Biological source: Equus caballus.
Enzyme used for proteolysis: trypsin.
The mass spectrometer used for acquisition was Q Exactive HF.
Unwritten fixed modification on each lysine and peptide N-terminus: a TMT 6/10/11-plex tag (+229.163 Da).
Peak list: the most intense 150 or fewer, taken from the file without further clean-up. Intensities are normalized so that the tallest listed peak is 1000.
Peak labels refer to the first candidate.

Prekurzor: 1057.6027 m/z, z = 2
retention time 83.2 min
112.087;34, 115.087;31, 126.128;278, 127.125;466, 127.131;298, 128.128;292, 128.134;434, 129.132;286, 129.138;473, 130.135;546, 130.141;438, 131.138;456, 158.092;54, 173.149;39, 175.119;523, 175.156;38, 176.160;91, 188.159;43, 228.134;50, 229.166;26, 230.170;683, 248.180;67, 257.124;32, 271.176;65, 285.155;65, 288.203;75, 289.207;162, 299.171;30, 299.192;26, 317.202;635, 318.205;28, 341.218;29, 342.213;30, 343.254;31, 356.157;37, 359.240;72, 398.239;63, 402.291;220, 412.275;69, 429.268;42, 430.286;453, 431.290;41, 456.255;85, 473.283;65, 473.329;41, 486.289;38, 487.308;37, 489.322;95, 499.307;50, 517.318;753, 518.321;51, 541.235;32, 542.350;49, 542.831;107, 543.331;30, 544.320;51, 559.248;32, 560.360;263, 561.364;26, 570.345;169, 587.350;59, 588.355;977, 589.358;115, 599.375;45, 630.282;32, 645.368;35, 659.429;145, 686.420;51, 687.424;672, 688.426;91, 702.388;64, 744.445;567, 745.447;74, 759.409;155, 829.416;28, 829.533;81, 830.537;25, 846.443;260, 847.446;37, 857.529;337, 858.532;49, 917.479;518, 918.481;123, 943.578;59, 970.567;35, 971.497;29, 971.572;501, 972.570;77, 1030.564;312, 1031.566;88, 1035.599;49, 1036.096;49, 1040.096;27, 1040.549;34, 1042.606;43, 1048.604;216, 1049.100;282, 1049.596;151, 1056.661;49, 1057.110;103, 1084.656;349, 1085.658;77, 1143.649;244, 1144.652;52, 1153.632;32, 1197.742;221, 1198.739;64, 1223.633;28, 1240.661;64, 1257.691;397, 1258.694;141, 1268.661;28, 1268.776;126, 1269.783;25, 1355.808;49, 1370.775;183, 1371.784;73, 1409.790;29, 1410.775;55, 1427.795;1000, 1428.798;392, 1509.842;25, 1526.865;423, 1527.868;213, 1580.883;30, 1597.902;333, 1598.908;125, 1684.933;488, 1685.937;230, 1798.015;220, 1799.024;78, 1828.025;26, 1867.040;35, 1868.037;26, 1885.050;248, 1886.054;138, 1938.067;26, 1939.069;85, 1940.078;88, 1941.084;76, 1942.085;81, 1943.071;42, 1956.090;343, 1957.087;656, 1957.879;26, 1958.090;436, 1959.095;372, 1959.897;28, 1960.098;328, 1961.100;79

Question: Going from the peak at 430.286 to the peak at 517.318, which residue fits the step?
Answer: The spacing comes out at 87.032. That corresponds to serine (S), residue mass 87.032.

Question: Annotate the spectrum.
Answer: y1 +R at 175.119 | y2 +L at 288.203 | y3 +A at 359.240 | y4 +N at 473.283 | y5 +A at 544.320 | y6 +T at 645.368 | y7 +G at 702.388 | y8 +G at 759.409 | y9 +S at 846.443 | y10 +A at 917.479 | y11 +I at 1030.564 | y12 +L at 1143.649 | y13 +N at 1257.691 | y14 +L at 1370.775 | y15 +G at 1427.795 | y16 +V at 1526.865 | y17 +A at 1597.902 | y18 +S at 1684.933 | y19 +L at 1798.015 | b1 +S at 317.202 | b2 +L at 430.286 | b3 +S at 517.318 | b4 +A at 588.355 | b5 +V at 687.424 | b6 +G at 744.445 | b7 +L at 857.529 | b8 +N at 971.572 | b9 +L at 1084.656 | b10 +I at 1197.742 | b11 +A at 1268.776 | b12 +S at 1355.808 | y1-NH3 at 158.092 | y2-NH3 at 271.176 | y3-NH3 at 342.213 | y4-NH3 at 456.255 | y9-NH3 at 829.416 | y13-NH3 at 1240.661 | y15-H2O at 1409.790 | y15-NH3 at 1410.775 | y16-NH3 at 1509.842 | y17-NH3 at 1580.883 | b2-H2O at 412.275 | b3-H2O at 499.307 | b4-H2O at 570.345 | a1 at 289.207 | a2 at 402.291 | a3 at 489.322 | a4 at 560.360 | a5 at 659.429 | a7 at 829.533 | a8 at 943.578 | a9 at 1056.661 | precursor-H2O^2 at 1048.604 | internal LN at 228.134 | internal ANA at 257.124 | internal GLN at 285.155 | internal NAL at 299.171 | internal LNL at 341.218 | internal GLNL at 398.239 | immonium R-NH3 at 112.087 | whole tag at 230.170 | tag reporter at 126.128 | tag reporter at 127.125 | tag reporter at 127.131 | tag reporter at 128.128 | tag reporter at 128.134 | tag reporter at 129.132 | tag reporter at 129.138 | tag reporter at 130.135 | tag reporter at 130.141 | tag reporter at 131.138 | b1+i at 318.205 | b2+i at 431.290 | b3+i at 518.321 | a4+i at 561.364 | b4+i at 589.358 | b5+i at 688.426 | b6+i at 745.447 | a7+i at 830.537 | y9+i at 847.446 | b7+i at 858.532 | y10+i at 918.481 | b8+i at 972.570 | y11+i at 1031.566 | precursor-H2O^2+i at 1049.100 | precursor-H2O^2+2i at 1049.596 | b9+i at 1085.658 | y12+i at 1144.652 | b10+i at 1198.739 | y13+i at 1258.694 | b11+i at 1269.783 | y14+i at 1371.784 | y15+i at 1428.798 | y16+i at 1527.868 | y17+i at 1598.908 | y18+i at 1685.937 | y19+i at 1799.024

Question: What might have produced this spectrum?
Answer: SLSAVGLNLIASGGTANALR (prob. 0.99)

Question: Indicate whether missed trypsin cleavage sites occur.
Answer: There are none.

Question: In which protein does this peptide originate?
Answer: Bifunctional purine biosynthesis protein ATIC (ATIC, F7C555), residues 23 to 42.

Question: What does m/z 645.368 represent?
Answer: Ion y6 is the peak at m/z 645.368: the last 6 residues (TANALR), charge 1+.